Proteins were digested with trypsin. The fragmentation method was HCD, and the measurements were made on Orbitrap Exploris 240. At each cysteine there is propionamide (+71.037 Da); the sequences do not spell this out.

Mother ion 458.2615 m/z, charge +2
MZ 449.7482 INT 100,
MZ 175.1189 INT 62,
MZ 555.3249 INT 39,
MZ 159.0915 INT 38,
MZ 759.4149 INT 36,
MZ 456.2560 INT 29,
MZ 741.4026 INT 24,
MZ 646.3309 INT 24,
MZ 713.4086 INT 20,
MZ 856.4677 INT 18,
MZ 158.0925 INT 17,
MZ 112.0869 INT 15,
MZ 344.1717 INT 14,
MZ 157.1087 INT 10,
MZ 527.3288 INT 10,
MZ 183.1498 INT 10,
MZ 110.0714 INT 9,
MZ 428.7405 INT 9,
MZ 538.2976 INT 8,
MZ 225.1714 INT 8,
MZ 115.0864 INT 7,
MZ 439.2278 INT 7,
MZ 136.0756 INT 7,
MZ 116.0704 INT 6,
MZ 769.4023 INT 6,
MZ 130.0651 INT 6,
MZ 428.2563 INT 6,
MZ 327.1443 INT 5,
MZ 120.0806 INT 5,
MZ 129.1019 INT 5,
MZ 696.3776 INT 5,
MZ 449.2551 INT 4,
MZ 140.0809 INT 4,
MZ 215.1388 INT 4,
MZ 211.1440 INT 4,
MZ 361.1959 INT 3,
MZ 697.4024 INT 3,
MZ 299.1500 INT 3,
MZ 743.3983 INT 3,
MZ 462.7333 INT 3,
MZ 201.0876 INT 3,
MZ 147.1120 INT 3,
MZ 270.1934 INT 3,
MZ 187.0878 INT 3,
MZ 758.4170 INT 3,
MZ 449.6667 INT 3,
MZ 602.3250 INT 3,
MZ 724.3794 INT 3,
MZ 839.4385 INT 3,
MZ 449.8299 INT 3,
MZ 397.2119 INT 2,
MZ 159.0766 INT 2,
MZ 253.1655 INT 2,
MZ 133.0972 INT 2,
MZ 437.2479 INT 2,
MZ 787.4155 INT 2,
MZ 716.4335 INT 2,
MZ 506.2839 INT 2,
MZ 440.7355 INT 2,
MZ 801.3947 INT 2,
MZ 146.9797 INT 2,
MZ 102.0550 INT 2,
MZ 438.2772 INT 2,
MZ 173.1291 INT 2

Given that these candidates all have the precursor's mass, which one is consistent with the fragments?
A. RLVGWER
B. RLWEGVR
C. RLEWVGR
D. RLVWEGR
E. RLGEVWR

Answer: E
b and y ions that find a matching peak: 5 for A, 5 for B, 5 for C, 5 for D and 8 for E.

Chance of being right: 0.99
Peak annotations:
- y(1), 175.1189
- y(2), 361.1959
- y(5), 646.3309
- y(6), 759.4149
- b(2), 270.1934
- b(4), 456.2560
- b(5), 555.3249
- b(6), 741.4026
- y(1)-H2O, 157.1087
- y(1)-NH3, 158.0925
- y(2)-NH3, 344.1717
- b(2)-NH3, 253.1655
- b(4)-NH3, 439.2278
- b(5)-NH3, 538.2976
- b(6)-NH3, 724.3794
- a(5), 527.3288
- a(6), 713.4086
- p-H2O 2+, 449.2551
- p-NH3 2+, 449.7482
- Imm-E, 102.0550
- Imm-R-NH3, 112.0869
- Imm-W, 159.0915